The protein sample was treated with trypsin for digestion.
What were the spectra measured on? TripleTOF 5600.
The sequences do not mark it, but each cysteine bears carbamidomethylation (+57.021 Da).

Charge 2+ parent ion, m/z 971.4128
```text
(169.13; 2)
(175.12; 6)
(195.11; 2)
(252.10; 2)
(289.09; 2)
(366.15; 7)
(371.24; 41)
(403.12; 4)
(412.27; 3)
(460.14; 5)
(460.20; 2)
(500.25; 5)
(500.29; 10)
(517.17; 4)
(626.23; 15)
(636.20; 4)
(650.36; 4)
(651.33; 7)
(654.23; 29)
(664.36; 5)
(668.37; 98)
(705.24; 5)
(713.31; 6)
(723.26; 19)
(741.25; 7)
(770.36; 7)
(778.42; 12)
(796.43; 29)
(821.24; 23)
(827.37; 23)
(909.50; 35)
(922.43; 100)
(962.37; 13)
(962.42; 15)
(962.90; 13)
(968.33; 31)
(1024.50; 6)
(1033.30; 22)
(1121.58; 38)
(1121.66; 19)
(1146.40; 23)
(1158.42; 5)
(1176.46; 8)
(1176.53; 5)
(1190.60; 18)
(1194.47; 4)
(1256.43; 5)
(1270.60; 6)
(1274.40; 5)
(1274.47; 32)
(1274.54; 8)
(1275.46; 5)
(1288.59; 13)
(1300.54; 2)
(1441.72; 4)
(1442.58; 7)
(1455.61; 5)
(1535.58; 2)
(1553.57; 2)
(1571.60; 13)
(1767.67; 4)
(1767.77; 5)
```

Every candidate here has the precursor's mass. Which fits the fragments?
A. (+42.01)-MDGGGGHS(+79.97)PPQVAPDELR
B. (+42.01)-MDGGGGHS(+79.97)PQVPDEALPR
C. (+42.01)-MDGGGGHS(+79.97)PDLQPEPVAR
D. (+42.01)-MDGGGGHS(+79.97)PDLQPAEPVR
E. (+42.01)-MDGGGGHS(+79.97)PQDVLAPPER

D, i.e. (+42.01)-MDGGGGHS(+79.97)PDLQPAEPVR. Per candidate, the matched b and y ions number 10 for A, 10 for B, 16 for C, 19 for D and 10 for E.

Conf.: confident
Explained peaks: y3 at 371.24 | y4 at 500.29 | y6 at 668.37 | y7 at 796.43 | y8 at 909.50 | y10 at 1121.58 | y11 at 1288.59 | y14^2 at 770.36 | y16^2 at 827.37 | b2 at 289.09 | b4 at 403.12 | b5 at 460.14 | b6 at 517.17 | b7 at 654.23 | b8 at 821.24 | b10 at 1033.30 | b11 at 1146.40 | b12 at 1274.47 | b15 at 1571.60 | y6-H2O at 650.36 | y7-H2O at 778.42 | y11-H3PO4 at 1190.60 | y11-H2O at 1270.60 | y14-H3PO4 at 1441.72 | b8-H3PO4 at 723.26 | b12-H3PO4 at 1176.46 | b12-H2O at 1256.43 | b15-H2O at 1553.57 | p-H3PO4^2 at 922.43 | p-H2O^2 at 962.42 | p-NH3^2 at 962.90